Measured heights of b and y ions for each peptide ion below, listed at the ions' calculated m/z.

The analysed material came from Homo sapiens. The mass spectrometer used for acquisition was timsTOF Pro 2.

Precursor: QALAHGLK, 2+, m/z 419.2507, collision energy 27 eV
525.31,100 "y5"
638.40,82 "y6"
709.44,58 "y7"
454.28,45 "y4"
317.22,35 "y3"
384.22,32 "b4"
260.20,15 "y2"
578.30,15 "b6"
691.39,13 "b7"
521.28,10 "b5"
313.19,9 "b3"

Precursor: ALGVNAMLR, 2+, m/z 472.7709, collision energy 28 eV
760.41,100 "y7"
604.32,64 "y5"
703.39,13 "y6"
490.28,13 "y4"
419.24,8 "y3"
242.15,4 "b3"
873.50,4 "y8"
288.20,2 "y2"
341.22,1 "b4"
455.26,1 "b5"
526.30,1 "b6"
657.34,1 "b7"
770.42,1 "b8"

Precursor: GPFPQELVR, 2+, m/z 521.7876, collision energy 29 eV
741.43,100 "y6"
888.49,28 "y7"
644.37,24 "y5"
516.31,12 "y4"
302.15,9 "b3"
527.26,7 "b5"
387.27,5 "y3"
274.19,5 "y2"
399.20,4 "b4"
656.30,4 "b6"
769.39,3 "b7"

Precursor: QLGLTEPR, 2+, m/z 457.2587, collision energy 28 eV
672.37,100 "y6"
502.26,42 "y4"
401.21,37 "y3"
785.45,34 "y7"
299.17,30 "b3"
272.17,28 "y2"
615.35,20 "y5"
739.40,16 "b7"

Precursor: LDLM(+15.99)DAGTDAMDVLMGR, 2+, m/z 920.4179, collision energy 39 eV
229.12,100 "b2"
363.18,67 "y3"
675.30,59 "b6"
732.32,40 "b7"
821.40,39 "y7"
1108.51,36 "y10"
1007.46,26 "y9"
604.26,24 "b5"
1236.57,23 "y12"
1364.57,21 "b13"
690.36,19 "y6"
892.44,10 "y8"
575.33,10 "y5"

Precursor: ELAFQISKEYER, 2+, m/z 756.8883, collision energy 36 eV
811.39,100 "y6"
724.36,34 "y5"
314.17,30 "b3"
924.48,30 "y7"
702.38,29 "b6"
596.27,28 "y4"
243.13,24 "b2"
589.30,24 "b5"
467.22,23 "y3"
1052.54,20 "y8"
1338.66,13 "b11"
1199.61,12 "y9"
1270.64,11 "y10"
1046.55,10 "b9"

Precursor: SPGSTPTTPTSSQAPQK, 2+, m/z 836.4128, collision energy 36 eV
729.34,100 "b8"
745.38,100 "y7"
1145.58,87 "y11"
443.26,83 "y4"
658.35,74 "y6"
846.43,71 "y8"
628.29,64 "b7"
372.22,62 "y3"
1300.60,61 "b14"
1343.68,60 "y13"
430.19,54 "b5"
571.32,53 "y5"
329.15,48 "b4"
1242.63,46 "y12"
1044.53,38 "y10"
943.48,30 "y9"
1014.47,24 "b11"

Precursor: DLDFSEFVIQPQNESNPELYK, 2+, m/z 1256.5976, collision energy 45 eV
1194.57,100 "b10"
854.36,85 "b7"
953.43,78 "b8"
344.15,72 "b3"
763.40,65 "y6"
1066.51,61 "b9"
578.25,57 "b5"
1318.63,56 "y11"
1093.52,55 "y9"
707.29,53 "b6"
649.36,46 "y5"
423.26,42 "y3"
850.43,42 "y7"
310.18,33 "y2"
1559.77,25 "y13"
979.47,11 "y8"
1446.69,11 "y12"
1419.68,10 "b12"
491.21,9 "b4"

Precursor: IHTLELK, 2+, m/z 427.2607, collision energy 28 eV
603.37,100 "y5"
594.32,64 "b5"
740.43,47 "y6"
251.15,43 "b2"
707.41,36 "b6"
260.20,36 "y2"
502.32,28 "y4"
389.24,28 "y3"
352.20,23 "b3"
465.28,21 "b4"

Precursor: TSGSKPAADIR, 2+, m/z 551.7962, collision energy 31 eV
642.36,100 "y6"
288.20,46 "y2"
461.24,33 "b5"
770.45,29 "y7"
815.39,25 "b9"
914.51,23 "y9"
558.29,23 "b6"
403.23,21 "y3"
928.47,20 "b10"
1001.54,18 "y10"

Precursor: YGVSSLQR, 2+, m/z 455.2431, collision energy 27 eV
590.33,100 "y5"
746.42,52 "y7"
689.39,34 "y6"
503.29,15 "y4"
221.09,10 "b2"
416.26,8 "y3"
494.22,8 "b5"
320.16,7 "b3"
303.18,7 "y2"
407.19,6 "b4"